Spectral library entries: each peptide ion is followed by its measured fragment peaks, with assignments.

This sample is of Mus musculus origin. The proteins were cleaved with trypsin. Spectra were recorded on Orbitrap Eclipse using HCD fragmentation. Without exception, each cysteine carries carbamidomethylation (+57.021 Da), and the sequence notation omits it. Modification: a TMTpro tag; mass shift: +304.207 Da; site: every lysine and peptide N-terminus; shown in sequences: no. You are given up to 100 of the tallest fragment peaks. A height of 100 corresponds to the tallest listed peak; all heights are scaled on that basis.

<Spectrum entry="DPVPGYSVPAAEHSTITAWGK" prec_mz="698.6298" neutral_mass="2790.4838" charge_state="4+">
<moz>110.072 136.076 141.103 155.082 159.092 169.098 170.060 181.600 187.087 225.099 230.171 233.181 240.135 251.103 267.109 290.151 305.215 318.146 323.172 339.201 342.146 347.715 369.177 377.183 387.167 388.289 405.178 419.239 420.242 429.315 437.179 445.723 451.321 458.240 473.305 476.251 478.241 486.236 504.247 506.237 507.339 508.342 517.295 575.258 588.369 593.268 593.305 615.361 616.364 652.869 653.370 658.296 676.306 694.317 694.422 765.459 770.438 779.406 789.390 793.386 807.401 813.422 827.948 828.450 836.953 837.455 856.937 866.506 872.424 890.437 898.455 907.462 908.449 930.506 933.499 954.997 961.475 970.541 979.485 979.590 1002.522 1005.521 1020.532 1040.543 1041.040 1080.638 1081.641 1089.073 1101.590 1119.601 1148.568 1165.565 1166.571 1167.670 1304.729 1487.773 1488.773 1516.776 1517.776 1673.904</moz>
<y>4 11 1 11 22 3 3 4 2 2 4 1 3 1 2 9 5 7 4 11 2 2 6 2 32 1 9 1 49 1 1 2 14 3 2 3 4 6 2 8 2 60 26 3 25 5 1 3 100 2 2 2 5 5 26 10 10 2 4 2 5 2 1 4 10 19 3 14 1 7 3 2 4 2 3 2 5 2 4 4 10 5 5 1 2 4 4 2 2 5 1 2 3 6 2 1 2 2 2 2</y>
<assignment>"Imm-H" "Imm-Y" "PA-28 internal" "PG internal" "Imm-W" "PA internal" "" "" "" "HS internal" "" "" "PAA internal" "YS internal" "EH internal" "" "whole tag" "PGY internal" "" "y3-17^2" "" "y3^2" "PAAE internal" "" "" "" "PGYS internal" "" "b1" "" "" "" "y1" "" "" "" "" "" "PGYSV internal" "PAAEH internal" "" "y2" "b2" "" "a3" "PAAEHS internal" "" "" "b3" "y9^2" "y9^2 13C" "" "" "" "y3" "y4" "b5" "" "" "" "" "" "y13-18^2" "" "y13^2" "y13^2 13C" "" "y5" "" "" "" "" "" "" "b6" "" "" "" "" "y6" "b7-18" "" "b7" "b18-18^2" "b18-18^2 13C" "y7" "y7 13C" "" "b8-18" "b8" "" "" "" "y8" "y9" "b12" "b12 13C" "" "" ""</assignment>
</Spectrum>
Match probability: 99%

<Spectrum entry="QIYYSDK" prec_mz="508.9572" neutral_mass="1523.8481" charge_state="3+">
<moz>119.049 136.076 136.080 136.082 157.061 175.071 178.086 181.602 203.066 203.142 217.140 223.108 230.170 232.177 251.102 299.139 305.215 322.241 388.288 405.278 432.270 433.273 450.318 451.320 490.276 518.362 545.355 546.357 548.336 549.386 550.389 566.347 603.360 604.363 635.369 653.380 663.364 681.426 708.419 709.421 718.388 719.390 798.432 816.443 844.489 872.485</moz>
<y>5 100 1 1 2 1 1 5 1 1 1 3 4 1 2 3 7 3 4 7 4 75 4 33 4 14 2 81 2 1 2 23 1 2 3 42 1 8 1 40 2 2 4 15 2 3</y>
<assignment>"" "Imm-Y" "" "" "" "SD-28 internal" "" "" "SD internal" "" "" "YS-28 internal" "" "" "YS internal" "" "whole tag" "" "" "a1" "" "b1" "" "y1" "" "a2" "" "b2" "y2-18" "" "" "y2" "" "" "y3-18" "y3" "" "a3" "" "b3" "" "" "y4-18" "y4" "a4" "b4"</assignment>
</Spectrum>
Match probability: 99%